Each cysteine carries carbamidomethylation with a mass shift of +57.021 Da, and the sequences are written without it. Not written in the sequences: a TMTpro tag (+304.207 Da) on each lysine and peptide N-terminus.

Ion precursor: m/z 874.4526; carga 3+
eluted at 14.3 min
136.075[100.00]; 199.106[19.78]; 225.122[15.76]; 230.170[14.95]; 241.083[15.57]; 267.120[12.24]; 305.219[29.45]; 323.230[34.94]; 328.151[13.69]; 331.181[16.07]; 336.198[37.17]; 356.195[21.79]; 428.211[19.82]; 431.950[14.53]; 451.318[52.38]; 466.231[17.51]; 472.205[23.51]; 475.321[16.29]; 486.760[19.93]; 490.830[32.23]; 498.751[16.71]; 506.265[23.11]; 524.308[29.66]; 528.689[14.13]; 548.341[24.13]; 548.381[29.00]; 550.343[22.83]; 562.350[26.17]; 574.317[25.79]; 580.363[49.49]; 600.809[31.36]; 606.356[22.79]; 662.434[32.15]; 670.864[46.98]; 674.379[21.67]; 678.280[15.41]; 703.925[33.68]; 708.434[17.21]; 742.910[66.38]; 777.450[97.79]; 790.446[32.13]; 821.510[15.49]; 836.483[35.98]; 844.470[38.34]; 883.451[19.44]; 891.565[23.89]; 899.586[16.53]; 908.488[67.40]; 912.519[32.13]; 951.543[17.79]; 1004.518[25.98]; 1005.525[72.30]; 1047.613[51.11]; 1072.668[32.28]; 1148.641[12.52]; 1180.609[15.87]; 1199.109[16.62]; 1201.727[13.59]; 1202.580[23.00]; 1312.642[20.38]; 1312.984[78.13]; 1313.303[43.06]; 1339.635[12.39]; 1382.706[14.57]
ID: LMLDMYELCTPELQEK
Conf.: almost certain, 99%
Mods: only the fixed ones | Molecular formula: C103[13C]14H191N21[15N]4O35S3 | Share of listed intensity explained: 30% | Bonds covered: 9 of 15 | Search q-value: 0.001 | Taxon: Homo sapiens | Precursor neutral mass: 2620.336 Da | Peptide ends: one end was not made by the enzyme | Residues the ladder does not order: L1-L3, Y6-C9, P11-E12
Peak identities:
* 136.075 = imm. Y
* 328.151 = internal TPE
* 451.318 = y1
* 524.308 = y6^2
* 562.350 = y2-H2O
* 580.363 = y2
* 662.434 = b3
* 708.434 = y3
* 777.450 = b4
* 821.510 = y4
* 908.488 = b5
* 1047.613 = y6
* 1148.641 = y7

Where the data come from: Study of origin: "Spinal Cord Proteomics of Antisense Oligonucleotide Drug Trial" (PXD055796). The sample analysed here came from Homo sapiens. Conditions of this sample: run type: fraction series; material: spinal cord tissue; extract: high-pH reversed-phase peptide fraction; fraction: 87. Digestion of the proteins employed trypsin. The fragmentation method was HCD, and the measurements were made on Orbitrap Astral.